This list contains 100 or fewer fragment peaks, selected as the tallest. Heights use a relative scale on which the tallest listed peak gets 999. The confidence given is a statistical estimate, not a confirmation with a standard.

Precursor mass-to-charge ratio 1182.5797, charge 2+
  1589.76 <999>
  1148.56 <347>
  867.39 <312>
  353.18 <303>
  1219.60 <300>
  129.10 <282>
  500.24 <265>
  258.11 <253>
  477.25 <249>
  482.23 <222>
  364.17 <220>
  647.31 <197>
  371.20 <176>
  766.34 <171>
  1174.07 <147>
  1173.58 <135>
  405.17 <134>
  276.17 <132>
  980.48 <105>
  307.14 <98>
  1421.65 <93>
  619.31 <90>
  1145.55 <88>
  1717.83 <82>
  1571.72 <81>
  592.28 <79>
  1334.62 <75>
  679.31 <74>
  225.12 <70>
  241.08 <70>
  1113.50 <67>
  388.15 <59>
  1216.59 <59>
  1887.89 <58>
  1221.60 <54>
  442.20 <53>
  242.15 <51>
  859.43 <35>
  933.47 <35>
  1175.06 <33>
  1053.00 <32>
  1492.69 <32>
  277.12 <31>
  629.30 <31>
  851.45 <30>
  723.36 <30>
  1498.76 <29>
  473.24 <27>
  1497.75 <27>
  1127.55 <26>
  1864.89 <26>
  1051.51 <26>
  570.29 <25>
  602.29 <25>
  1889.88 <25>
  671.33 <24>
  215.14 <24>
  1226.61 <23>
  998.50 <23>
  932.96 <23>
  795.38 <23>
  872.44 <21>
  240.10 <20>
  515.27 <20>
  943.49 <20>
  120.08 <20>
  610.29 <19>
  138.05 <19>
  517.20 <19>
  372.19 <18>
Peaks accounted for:
Imm-F 120.08
y1-H2O 129.10
a2 215.14
b2-H2O 225.12
int QE-H2O 240.10
int LQ 242.15
int QE 258.11
int FK 276.17
int EF 277.12
y2 307.14
b3-H2O 353.18
y3 364.17
b3 371.20
int PASDA 442.20
y4 477.25
b4-H2O 482.23
b4 500.24
y5 592.28
a5 619.31
b5-H2O 629.30
b5 647.31
y6 679.31
y7 766.34
y16 2+ 795.38
y17 2+ 859.43
y8 867.39
b7 872.44
y18 2+ 932.96
y18 2+ 13C 933.47
b8 943.49
y9 980.48
y10 1051.51
y20-NH3 2+ 1053.00
b10-H2O 1127.55
b10 1145.55
y11 1148.56
p-H2O 2+ 1173.58
p-NH3 2+ 1174.07
b11 1216.59
y12 1219.60
y13 1334.62
y14 1421.65
y15 1492.69
b14 1497.75
b14 13C 1498.76
y16-H2O 1571.72
y16 1589.76
y17 1717.83
b18 1887.89
Candidate peptides: {"ELQEFKPASDAPAITSSDLGC(+57.02)K": 0.98}
PTMs: carbamidomethylation on C21
Chemical formula: C101H162N26O37S
Theoretical neutral mass: 2363.1315 Da
Error: +5.6 ppm
Bonds covered: 18 of 21

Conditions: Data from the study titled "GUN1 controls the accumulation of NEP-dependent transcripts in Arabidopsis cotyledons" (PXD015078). The sample comes from Arabidopsis thaliana. The sample: strain: Col-0; genotype: wild type; material: seedlings (cotyledons); treatment: lincomycin; time: 6 days after sowing; extract: soluble protein fraction. The proteins were cleaved with trypsin. Analysis was carried out on Q Exactive.